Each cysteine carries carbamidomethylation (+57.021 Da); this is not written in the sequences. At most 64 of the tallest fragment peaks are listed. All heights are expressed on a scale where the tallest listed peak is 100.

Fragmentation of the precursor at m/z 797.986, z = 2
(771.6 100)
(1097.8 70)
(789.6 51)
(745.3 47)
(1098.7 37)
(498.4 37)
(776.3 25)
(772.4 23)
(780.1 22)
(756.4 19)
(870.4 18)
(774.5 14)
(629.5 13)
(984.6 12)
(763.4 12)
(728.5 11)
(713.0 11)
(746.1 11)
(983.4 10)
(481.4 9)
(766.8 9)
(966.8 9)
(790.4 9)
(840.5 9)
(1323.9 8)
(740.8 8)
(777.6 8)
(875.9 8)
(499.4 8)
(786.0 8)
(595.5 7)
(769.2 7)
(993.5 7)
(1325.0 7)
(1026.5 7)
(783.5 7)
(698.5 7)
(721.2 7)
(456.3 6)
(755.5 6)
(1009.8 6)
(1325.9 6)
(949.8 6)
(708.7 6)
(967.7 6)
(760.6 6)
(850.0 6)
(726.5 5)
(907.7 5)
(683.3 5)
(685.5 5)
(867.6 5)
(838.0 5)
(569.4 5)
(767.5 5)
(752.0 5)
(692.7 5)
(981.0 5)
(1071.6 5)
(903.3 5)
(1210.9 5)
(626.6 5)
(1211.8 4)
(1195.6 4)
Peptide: RILDIATGTGVLIPR - 99%
Modifications: none
Chemical formula: C71H127N21O20
Intensity explained: 24%
Stretches of unproven order: R1-D4, A6-T7, T9-L12, P14-R15
Peak identities: 984.6 = y10 | 1097.8 = y11 +I | 783.5 = b7 | 840.5 = b8 +G | 1210.9 = b12 | 1323.9 = b13 +I | 481.4 = b4-NH3 or y4-NH3 | 498.4 = y4 or b4 | 1098.7 = y11 isotope | 1325.0 = b13 isotope

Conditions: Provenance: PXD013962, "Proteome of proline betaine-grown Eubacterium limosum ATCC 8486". The sample comes from Eubacterium limosum. Cleaved with trypsin. Run on Orbitrap Fusion. The fragment scans are low resolution (about ±0.5 m/z).